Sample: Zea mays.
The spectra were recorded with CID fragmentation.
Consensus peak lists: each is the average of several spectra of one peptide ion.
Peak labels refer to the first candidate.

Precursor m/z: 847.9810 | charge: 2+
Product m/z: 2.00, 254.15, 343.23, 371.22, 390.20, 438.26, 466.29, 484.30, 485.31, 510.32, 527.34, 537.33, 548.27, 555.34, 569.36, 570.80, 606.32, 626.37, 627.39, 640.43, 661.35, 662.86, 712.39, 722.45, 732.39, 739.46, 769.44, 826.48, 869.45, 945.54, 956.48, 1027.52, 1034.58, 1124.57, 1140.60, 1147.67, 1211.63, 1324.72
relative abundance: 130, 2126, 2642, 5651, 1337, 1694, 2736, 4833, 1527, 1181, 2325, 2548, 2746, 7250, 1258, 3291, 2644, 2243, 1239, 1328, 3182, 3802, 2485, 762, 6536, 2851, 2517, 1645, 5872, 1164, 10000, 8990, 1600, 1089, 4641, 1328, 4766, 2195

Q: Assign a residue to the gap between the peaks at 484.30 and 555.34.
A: The gap comes to 71.04. The residue that fits is alanine (A), residue mass 71.04.

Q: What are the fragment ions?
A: 254.15 b3-H2O; 343.23 a4; 371.22 b4; 390.20 y3; 466.29 b5-H2O; 484.30 b5; 527.34 a6; 537.33 b6-H2O; 548.27 y5; 555.34 b6; 570.80 y11++; 606.32 y12++; 661.35 y6; 662.86 y13++; 712.39 y14++; 732.39 y7; 739.46 b8; 826.48 b9; 869.45 y8; 945.54 b10-H2O; 956.48 y9; 1027.52 y10; 1034.58 b11; 1140.60 y11; 1147.67 b12; 1211.63 y12; 1324.72 y13

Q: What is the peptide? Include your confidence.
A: ASLVLALASHALSASQR - very strong, 99%

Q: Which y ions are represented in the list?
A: y3, y5, y6, y7, y8, y9, y10, y11, y12, y13 and y14.

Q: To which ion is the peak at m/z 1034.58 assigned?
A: m/z 1034.58 represents b11, namely the first 11 residues (ASLVLALASHA), charge 1+.

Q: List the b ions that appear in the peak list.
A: b4, b5, b6, b8, b9, b11 and b12.